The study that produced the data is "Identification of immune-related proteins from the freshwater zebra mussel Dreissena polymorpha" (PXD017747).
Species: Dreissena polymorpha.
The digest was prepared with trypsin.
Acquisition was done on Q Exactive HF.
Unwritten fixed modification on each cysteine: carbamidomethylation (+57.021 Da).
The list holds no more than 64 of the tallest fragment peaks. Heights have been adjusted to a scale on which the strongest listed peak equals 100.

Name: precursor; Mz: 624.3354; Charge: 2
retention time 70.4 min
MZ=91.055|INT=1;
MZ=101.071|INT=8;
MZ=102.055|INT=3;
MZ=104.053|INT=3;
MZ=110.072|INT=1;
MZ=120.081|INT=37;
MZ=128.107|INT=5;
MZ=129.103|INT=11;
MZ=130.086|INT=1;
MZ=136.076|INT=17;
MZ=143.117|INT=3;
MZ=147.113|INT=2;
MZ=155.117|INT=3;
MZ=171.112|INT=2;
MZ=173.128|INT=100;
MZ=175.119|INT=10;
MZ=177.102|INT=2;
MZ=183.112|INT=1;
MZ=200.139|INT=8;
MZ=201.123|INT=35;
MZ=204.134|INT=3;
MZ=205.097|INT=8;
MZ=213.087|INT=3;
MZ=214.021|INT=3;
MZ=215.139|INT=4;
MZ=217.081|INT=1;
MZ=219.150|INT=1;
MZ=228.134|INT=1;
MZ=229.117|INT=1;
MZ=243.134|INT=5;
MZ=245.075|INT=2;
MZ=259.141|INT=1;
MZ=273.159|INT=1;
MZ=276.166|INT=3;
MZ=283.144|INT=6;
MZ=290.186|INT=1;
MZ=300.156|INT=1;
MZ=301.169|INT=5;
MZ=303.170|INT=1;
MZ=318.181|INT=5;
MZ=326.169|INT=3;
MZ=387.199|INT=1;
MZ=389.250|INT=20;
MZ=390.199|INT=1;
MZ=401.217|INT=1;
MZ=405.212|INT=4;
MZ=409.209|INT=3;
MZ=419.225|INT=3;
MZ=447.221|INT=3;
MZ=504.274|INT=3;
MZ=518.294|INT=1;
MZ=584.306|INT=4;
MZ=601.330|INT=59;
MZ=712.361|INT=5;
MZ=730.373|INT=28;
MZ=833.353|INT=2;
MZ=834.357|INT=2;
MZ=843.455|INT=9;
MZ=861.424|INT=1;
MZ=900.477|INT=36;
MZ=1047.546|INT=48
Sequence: TVFGIEPDLTR, firm, 99%
Calculated mass: 1246.6558 Da
Error: +0.4 ppm
Protein match: Peptidase M20 dimerisation domain-containing protein (DPMN_000796, A0A9D4RS62)
Location: 400-410
Species: Dreissena polymorpha
Neutral mass: 1246.656 Da
Fragment ions:
MZ=91.055|INT=1 <unknown>;
MZ=101.071|INT=8 <unknown>;
MZ=102.055|INT=3 <Imm-E>;
MZ=104.053|INT=3 <unknown>;
MZ=110.072|INT=1 <unknown>;
MZ=120.081|INT=37 <Imm-F>;
MZ=128.107|INT=5 <unknown>;
MZ=129.103|INT=11 <unknown>;
MZ=130.086|INT=1 <unknown>;
MZ=136.076|INT=17 <unknown>;
MZ=143.117|INT=3 <int(GI-CO)>;
MZ=147.113|INT=2 <unknown>;
MZ=155.117|INT=3 <unknown>;
MZ=171.112|INT=2 <int(GI)>;
MZ=173.128|INT=100 <a2>;
MZ=175.119|INT=10 <y1>;
MZ=177.102|INT=2 <int(FG-CO)>;
MZ=183.112|INT=1 <b2-H2O>;
MZ=200.139|INT=8 <unknown>;
MZ=201.123|INT=35 <b2>;
MZ=204.134|INT=3 <unknown>;
MZ=205.097|INT=8 <int(FG)>;
MZ=213.087|INT=3 <int(PD)>;
MZ=214.021|INT=3 <unknown>;
MZ=215.139|INT=4 <int(LT)>;
MZ=217.081|INT=1 <unknown>;
MZ=219.150|INT=1 <unknown>;
MZ=228.134|INT=1 <unknown>;
MZ=229.117|INT=1 <int(DL)>;
MZ=243.134|INT=5 <int(IE)>;
MZ=245.075|INT=2 <unknown>;
MZ=259.141|INT=1 <y2-NH3>;
MZ=273.159|INT=1 <unknown>;
MZ=276.166|INT=3 <y2>;
MZ=283.144|INT=6 <unknown>;
MZ=290.186|INT=1 <unknown>;
MZ=300.156|INT=1 <int(GIE)>;
MZ=301.169|INT=5 <y5++>;
MZ=303.170|INT=1 <unknown>;
MZ=318.181|INT=5 <int(FGI)>;
MZ=326.169|INT=3 <int(PDL)>;
MZ=387.199|INT=1 <b4-H2O>;
MZ=389.250|INT=20 <y3>;
MZ=390.199|INT=1 <unknown>;
MZ=401.217|INT=1 <unknown>;
MZ=405.212|INT=4 <b4>;
MZ=409.209|INT=3 <unknown>;
MZ=419.225|INT=3 <unknown>;
MZ=447.221|INT=3 <int(FGIE)>;
MZ=504.274|INT=3 <y4>;
MZ=518.294|INT=1 <b5>;
MZ=584.306|INT=4 <y5-NH3>;
MZ=601.330|INT=59 <y5>;
MZ=712.361|INT=5 <y6-H2O>;
MZ=730.373|INT=28 <y6>;
MZ=833.353|INT=2 <unknown>;
MZ=834.357|INT=2 <unknown>;
MZ=843.455|INT=9 <y7>;
MZ=861.424|INT=1 <unknown>;
MZ=900.477|INT=36 <y8>;
MZ=1047.546|INT=48 <y9>